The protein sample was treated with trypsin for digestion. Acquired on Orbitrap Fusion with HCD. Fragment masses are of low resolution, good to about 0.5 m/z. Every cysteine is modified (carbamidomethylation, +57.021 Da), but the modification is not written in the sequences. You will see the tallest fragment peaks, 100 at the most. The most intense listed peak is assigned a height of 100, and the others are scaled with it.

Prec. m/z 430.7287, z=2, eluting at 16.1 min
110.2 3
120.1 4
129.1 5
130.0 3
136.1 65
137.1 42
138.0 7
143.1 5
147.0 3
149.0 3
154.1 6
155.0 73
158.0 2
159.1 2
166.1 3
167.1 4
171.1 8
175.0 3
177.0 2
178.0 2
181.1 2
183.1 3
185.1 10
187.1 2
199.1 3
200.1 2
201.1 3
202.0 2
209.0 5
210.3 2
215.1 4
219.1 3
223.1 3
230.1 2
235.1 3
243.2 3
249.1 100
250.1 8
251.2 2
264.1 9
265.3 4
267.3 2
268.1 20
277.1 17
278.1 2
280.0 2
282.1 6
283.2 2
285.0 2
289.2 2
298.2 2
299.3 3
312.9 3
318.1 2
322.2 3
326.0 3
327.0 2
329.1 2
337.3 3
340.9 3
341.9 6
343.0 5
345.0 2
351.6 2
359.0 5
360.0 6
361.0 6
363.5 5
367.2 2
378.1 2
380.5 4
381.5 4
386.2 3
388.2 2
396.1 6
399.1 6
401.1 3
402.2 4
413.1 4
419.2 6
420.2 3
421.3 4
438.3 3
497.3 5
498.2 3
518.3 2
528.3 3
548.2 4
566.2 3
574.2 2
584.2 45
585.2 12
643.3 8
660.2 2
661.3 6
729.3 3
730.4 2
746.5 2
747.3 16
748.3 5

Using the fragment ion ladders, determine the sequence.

Taking the precursor at m/z 430.7287 with its charge of 2+, we get a neutral mass of 859.443 Da.

y series | from C-terminus | start H2O + H+ (19.018):
y? 185.1: +166.1 = an unread stretch
y? 282.1: +97.0 = P
y? 396.1: +114.0 = N
y? 497.3: +101.2 = T
y? 584.2: +86.9 = S
y? 747.3: +163.1 = Y
From the final y ion to the full peptide (MH+): 113.2 = L/I

Result: LYSTNP<gap 166.1>, incomplete where a mass is shown. Leu and Ile weigh the same, so both are written L.

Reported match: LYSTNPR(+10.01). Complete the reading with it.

166.1 = R(+10.01) (calculated 166.109)
Its calculated mass is 859.443 Da, and the precursor gives 859.443.

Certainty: 0.99
Fragment matches: Y immonium (136.1); y1 (185.1); a2 (249.1); y2-H2O (264.1); b2 (277.1); y2 (282.1); y3 (396.1); y4 (497.3); y5 (584.2); y5 isotope (585.2); y6-H2O (729.3); y6 (747.3); y6 isotope (748.3)